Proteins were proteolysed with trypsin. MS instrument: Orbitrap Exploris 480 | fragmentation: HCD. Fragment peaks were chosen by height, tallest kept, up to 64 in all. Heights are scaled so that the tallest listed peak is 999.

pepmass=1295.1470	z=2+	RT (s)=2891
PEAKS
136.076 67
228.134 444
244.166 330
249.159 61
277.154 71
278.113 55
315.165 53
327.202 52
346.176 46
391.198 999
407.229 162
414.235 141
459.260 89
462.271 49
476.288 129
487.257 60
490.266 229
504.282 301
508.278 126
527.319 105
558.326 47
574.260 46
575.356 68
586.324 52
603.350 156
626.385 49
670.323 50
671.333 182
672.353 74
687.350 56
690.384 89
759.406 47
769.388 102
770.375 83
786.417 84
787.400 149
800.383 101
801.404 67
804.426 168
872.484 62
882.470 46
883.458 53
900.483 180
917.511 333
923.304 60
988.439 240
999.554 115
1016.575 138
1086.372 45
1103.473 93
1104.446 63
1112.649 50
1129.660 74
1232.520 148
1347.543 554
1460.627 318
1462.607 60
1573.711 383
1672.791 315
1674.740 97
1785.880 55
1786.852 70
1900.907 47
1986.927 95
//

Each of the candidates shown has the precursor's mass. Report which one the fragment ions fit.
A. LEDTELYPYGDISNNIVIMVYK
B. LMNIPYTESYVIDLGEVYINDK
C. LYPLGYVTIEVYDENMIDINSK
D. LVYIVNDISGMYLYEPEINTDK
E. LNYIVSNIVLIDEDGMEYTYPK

Choice E (LNYIVSNIVLIDEDGMEYTYPK).

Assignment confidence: confident, 99%
Identified fragments: y2 at 244.166 | y3 at 407.229 | y4 at 508.278 | y6 at 800.383 | y8 at 988.439 | y9 at 1103.473 | y10 at 1232.520 | y11 at 1347.543 | y12 at 1460.627 | y13 at 1573.711 | y14 at 1672.791 | y17 at 1986.927 | b2 at 228.134 | b3 at 391.198 | b4 at 504.282 | b5 at 603.350 | b6 at 690.384 | b7 at 804.426 | b8 at 917.511 | b9 at 1016.575 | b10 at 1129.660 | y4-H2O at 490.266 | b4-NH3 at 487.257 | b5-NH3 at 586.324 | b7-H2O at 786.417 | b7-NH3 at 787.400 | b8-NH3 at 900.483 | b9-NH3 at 999.554 | a4 at 476.288 | a5 at 575.356 | YI-CO internal at 249.159 | YI internal at 277.154 | NY internal at 278.113 | SNI internal at 315.165 | NIV internal at 327.202 | IVSN internal at 414.235 | Y immonium at 136.076